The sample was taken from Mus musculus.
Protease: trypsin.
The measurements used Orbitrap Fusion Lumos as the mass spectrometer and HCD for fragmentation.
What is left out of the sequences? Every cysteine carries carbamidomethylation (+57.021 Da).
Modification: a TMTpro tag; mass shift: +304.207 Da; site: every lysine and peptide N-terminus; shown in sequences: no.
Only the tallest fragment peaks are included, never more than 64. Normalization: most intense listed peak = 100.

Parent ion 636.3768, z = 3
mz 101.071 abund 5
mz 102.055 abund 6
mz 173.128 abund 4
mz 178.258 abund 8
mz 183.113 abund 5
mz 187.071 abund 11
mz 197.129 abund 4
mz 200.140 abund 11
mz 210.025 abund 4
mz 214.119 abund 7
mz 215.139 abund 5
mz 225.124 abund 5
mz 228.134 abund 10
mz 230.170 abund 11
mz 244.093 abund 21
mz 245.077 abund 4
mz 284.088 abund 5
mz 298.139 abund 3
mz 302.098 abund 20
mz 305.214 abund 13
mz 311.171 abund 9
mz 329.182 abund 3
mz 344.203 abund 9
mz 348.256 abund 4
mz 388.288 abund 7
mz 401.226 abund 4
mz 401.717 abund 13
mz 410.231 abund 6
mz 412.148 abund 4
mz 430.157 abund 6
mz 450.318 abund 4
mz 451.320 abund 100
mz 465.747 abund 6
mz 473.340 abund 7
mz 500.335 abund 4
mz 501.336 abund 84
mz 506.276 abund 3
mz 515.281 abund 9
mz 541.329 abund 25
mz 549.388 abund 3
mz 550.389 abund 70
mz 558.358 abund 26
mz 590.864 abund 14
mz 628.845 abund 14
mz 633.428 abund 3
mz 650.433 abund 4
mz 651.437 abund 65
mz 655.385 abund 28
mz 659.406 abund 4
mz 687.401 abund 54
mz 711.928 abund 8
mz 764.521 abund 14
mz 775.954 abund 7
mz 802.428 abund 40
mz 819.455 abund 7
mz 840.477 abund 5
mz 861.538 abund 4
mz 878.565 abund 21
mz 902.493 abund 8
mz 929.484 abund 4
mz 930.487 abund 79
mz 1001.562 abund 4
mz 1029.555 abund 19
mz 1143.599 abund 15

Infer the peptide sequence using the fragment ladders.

Precursor (3+) at m/z 636.3768: neutral mass 1906.109 Da.

y ladder, read from the C-terminal end, beginning with water plus a proton (19.018):
y1 451.320: +432.302 = K(+304.21)
y2 550.389: +99.069 = V
y3 651.437: +101.048 = T
y4 764.521: +113.084 = L/I
y5 878.565: +114.044 = N
Beyond the last y ion, up to the whole peptide (MH+): 1028.55 = a gap of unknown composition

Here is the b series, read from the N-terminus and starting from a proton (1.007):
b2 501.336: +500.329 = a gap, perhaps P + V, after taking off the terminal +304.21
b3 558.358: +57.022 = G
b4 687.401: +129.043 = E
b5 802.428: +115.027 = D
b6 930.487: +128.059 = Q
b7 1029.555: +99.068 = V
b8 1143.599: +114.044 = N

These singly charged ions give only part of the sequence: <gap 500.329>GEDQVNLTVK. L = Leu or Ile.

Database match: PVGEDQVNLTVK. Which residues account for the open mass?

- [TMTpro]-PV: calculated 500.328, observed 500.329
Total: 1906.102 Da calculated, 1906.109 Da from the precursor.

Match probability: 0.99
Fragment matches: 101.071: imm. Q, 102.055: imm. E, 187.071: int(GE), 197.129: int(LT-H2O), 200.140: int(QV-CO), 214.119: int(VN), 215.139: int(LT), 228.134: int(QV), 244.093: int(DQ), 245.077: int(ED), 284.088: int(GED-H2O), 302.098: int(GED), 305.214: cleaved tag, 311.171: int(NLT-H2O), 329.182: int(NLT), 430.157: int(GEDQ), 451.320: y1, 473.340: a2, 501.336: b2, 550.389: y2, 558.358: b3, 633.428: y3-H2O, 651.437: y3, 659.406: a4, 687.401: b4, 764.521: y4, 802.428: b5, 861.538: y5-NH3, 878.565: y5, 902.493: a6, 930.487: b6, 1001.562: a7, 1029.555: b7, 1143.599: b8